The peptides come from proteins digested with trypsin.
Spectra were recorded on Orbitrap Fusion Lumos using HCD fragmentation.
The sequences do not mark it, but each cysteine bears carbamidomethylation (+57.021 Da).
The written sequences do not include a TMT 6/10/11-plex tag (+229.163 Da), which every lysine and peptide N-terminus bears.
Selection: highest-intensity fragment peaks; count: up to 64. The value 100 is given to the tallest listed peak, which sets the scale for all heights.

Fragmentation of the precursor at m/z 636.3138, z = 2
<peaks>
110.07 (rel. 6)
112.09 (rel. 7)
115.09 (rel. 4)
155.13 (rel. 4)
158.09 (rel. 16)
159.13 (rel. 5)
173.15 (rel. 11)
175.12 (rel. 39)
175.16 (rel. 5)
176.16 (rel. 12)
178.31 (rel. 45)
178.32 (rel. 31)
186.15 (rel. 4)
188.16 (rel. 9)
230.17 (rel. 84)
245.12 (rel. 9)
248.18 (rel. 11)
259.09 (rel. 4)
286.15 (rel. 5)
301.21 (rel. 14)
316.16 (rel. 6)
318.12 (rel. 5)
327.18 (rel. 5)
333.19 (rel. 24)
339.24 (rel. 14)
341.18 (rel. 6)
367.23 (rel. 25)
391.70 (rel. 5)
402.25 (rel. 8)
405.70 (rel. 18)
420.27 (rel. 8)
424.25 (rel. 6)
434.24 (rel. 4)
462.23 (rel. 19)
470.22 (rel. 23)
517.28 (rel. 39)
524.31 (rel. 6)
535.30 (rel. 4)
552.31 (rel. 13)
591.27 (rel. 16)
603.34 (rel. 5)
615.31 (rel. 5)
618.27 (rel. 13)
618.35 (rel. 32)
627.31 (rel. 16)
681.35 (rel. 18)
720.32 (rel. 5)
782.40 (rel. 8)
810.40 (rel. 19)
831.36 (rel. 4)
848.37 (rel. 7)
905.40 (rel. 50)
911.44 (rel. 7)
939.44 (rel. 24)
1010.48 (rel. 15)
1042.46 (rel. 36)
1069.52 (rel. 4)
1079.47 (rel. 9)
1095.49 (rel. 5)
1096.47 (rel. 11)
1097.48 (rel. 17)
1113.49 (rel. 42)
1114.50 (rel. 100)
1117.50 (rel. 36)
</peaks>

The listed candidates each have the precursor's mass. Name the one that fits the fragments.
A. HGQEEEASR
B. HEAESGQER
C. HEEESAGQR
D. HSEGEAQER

(A)

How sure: very strong, 99%
Marked peaks: immonium H 110.07, immonium R-17 112.09, y(1)-17 158.09, y(1) 175.12, cleaved tag 230.17, y(2)-17 245.12, y(3)-17 316.16, y(3) 333.19, a(1) 339.24, b(4)^2 341.18, b(1) 367.23, b(5)^2 405.70, b(2) 424.25, y(4) 462.23, b(6)^2 470.22, a(3) 524.31, b(3) 552.31, y(5) 591.27, precursor-18^2 627.31, b(4) 681.35, y(6) 720.32, a(5) 782.40, b(5) 810.40, y(7) 848.37, y(8) 905.40, a(6) 911.44, b(6) 939.44, b(7) 1010.48